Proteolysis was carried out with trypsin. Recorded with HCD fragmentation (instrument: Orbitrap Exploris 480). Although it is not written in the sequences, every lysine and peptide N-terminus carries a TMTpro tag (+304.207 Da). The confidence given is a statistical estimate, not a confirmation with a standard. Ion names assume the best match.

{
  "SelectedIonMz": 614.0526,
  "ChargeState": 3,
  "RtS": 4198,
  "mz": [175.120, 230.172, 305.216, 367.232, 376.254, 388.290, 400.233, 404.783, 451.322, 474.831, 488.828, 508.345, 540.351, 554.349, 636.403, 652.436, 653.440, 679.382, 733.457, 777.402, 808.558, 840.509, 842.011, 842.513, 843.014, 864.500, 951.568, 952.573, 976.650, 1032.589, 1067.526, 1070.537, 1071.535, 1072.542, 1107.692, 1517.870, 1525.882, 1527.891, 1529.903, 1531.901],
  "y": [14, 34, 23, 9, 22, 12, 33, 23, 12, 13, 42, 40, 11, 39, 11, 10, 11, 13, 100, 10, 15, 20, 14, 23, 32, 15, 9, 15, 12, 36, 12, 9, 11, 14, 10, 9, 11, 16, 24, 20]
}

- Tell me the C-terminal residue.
  K, that is, lysine.

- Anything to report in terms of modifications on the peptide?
  Modifications to report: none.

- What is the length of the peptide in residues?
  A total of 9 residues.

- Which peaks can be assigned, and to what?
  451.32 y1 +K; 508.35 y2 +G; 636.40 y3 +Q; 733.46 y4 +P; 367.23 y4++; 864.50 y5 +M; 1032.59 y7 +PA; 376.25 b1 +A; 808.56 b2 +K; 404.78 b2++; 976.65 b4 +PA; 488.83 b4++; 1107.69 b5 +M; 554.35 b5++; 305.22 whole tag

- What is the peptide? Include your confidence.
  AKPAMPQGK
Confidence: 0.99

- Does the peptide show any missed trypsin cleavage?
  It has none.

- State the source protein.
  ATP-citrate synthase (Acly, Q91V92), residues 470 to 478.

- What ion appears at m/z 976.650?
  m/z 976.650 is b4: the first 4 residues (AKPA), charge 1+.